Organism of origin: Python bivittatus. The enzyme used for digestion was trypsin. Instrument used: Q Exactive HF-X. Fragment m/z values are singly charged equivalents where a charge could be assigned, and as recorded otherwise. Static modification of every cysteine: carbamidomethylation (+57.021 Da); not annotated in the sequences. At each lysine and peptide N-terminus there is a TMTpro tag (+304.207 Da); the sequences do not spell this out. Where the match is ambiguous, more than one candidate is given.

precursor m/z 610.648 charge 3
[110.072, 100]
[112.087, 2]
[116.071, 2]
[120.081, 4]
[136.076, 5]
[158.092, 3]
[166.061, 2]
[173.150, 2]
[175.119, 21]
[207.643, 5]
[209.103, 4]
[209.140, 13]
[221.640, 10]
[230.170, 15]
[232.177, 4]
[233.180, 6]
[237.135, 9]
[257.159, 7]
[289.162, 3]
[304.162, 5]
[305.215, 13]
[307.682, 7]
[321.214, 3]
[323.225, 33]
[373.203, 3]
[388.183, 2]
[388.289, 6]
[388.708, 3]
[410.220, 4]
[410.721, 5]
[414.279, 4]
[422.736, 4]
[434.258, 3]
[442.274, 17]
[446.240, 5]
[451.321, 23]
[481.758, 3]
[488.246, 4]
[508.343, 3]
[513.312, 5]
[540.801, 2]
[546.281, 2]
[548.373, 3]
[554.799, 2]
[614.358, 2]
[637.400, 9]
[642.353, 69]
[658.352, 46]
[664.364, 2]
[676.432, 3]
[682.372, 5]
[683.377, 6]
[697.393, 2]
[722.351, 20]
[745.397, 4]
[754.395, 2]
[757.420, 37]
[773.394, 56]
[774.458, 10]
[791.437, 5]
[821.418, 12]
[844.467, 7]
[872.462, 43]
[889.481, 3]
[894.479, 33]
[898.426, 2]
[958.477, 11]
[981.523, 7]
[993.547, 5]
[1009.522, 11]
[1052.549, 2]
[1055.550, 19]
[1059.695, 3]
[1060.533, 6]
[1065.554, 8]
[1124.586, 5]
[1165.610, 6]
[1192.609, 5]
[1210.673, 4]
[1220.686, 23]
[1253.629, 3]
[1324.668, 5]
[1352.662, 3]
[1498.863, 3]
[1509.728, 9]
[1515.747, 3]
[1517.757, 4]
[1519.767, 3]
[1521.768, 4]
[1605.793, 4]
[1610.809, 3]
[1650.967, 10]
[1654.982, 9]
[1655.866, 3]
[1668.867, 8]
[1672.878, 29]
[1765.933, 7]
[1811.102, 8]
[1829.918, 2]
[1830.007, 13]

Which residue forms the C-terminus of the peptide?
R, arginine.

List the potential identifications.
  HAEMVHVGLM[+15.9949]TER (99%)

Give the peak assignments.
110.072 imm(H), 112.087 imm(R-NH3), 158.092 y1-NH3, 175.119 y1, 209.140 internal VH-CO, 221.640 b1^2+, 237.135 internal VH, 257.159 b2^2+, 304.162 y2, 305.215 tag ion, 388.183 y3-NH3, 414.279 a1, 442.274 b1, 488.246 y4-CH4SO, 513.312 b2, 554.799 b7^2+, 614.358 a3, 642.353 b3, 658.352 y6-CH4SO, 722.351 y6, 745.397 a4, 757.420 y7-CH4SO, 773.394 b4, 821.418 y7, 844.467 a5, 872.462 b5, 894.479 y8-CH4SO, 958.477 y8, 981.523 a6, 993.547 y9-CH4SO, 1009.522 b6, 1124.586 y10-CH4SO, 1165.610 b8, 1253.629 y11-CH4SO, 1324.668 y12-CH4SO

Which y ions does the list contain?
y1, y2, y6, y7 and y8.

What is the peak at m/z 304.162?
Ion: y2. m/z: 304.162. Corresponds to the last 2 residues (ER), charge 1+.